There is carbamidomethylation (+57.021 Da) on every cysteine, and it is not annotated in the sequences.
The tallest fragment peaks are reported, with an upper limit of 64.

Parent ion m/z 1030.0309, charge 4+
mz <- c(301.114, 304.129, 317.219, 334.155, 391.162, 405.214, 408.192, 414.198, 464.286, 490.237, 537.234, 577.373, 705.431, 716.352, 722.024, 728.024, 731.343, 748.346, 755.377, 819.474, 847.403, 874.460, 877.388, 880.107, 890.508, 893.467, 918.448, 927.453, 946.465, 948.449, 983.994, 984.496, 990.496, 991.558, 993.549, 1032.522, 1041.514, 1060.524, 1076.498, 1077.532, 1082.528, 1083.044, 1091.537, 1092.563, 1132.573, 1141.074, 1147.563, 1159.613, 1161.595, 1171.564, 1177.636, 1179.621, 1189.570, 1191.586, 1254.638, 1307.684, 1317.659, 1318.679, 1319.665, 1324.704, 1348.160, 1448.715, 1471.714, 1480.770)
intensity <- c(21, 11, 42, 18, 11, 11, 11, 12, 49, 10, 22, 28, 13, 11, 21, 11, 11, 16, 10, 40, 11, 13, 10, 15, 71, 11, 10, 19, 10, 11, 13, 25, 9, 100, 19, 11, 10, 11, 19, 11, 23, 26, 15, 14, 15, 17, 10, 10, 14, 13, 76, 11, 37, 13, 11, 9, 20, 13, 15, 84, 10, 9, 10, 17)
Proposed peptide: EKFDLDEAQLKPYFELNTVLNEGVFWTANQLFGIK
Probability correct: 99%
Could also be: n/a
Modified residues: none; Calculated mass: 4116.0884 Da; Precursor error: +1.5 ppm; Explained intensity: 69%; Protein: Dipeptidyl carboxypeptidase (dcp, P24171); Order not shown by the fragments: E1-F3, D4-D6, A8-Q9, P12-E15, N17-T18, L20-N21, E22-V24, G33-K35
Fragment ions: 317.219 = y(3), 464.286 = y(4), 577.373 = y(5), 705.431 = y(6), 819.474 = y(7), 890.508 = y(8), 991.558 = y(9), 1177.636 = y(10), 1324.704 = y(11), 405.214 = b(3), 748.346 = b(6), 877.388 = b(7), 1076.498 = b(9), 1189.570 = b(10), 1317.659 = b(11), 927.453 = b(15)^2, 983.994 = b(16)^2, 1091.537 = b(18)^2, 728.024 = b(18)^3, 1141.074 = b(19)^2, 1254.638 = b(21)^2, 1159.613 = y(10)-18, 1307.684 = y(11)-17, 1171.564 = b(10)-18, 918.448 = b(15)-18^2, 1082.528 = b(18)-18^2, 1132.573 = b(19)-17^2, 301.114 = int. NEG, 334.155 = int. FW, 408.192 = int. PYF, 414.198 = int. LNEG, 537.234 = int. PYFE, 984.496 = b(16)^2 13C

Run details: Taxon: Escherichia coli. Proteins were cut into peptides with trypsin. Instrument used: Q Exactive. Fragmentation used: HCD.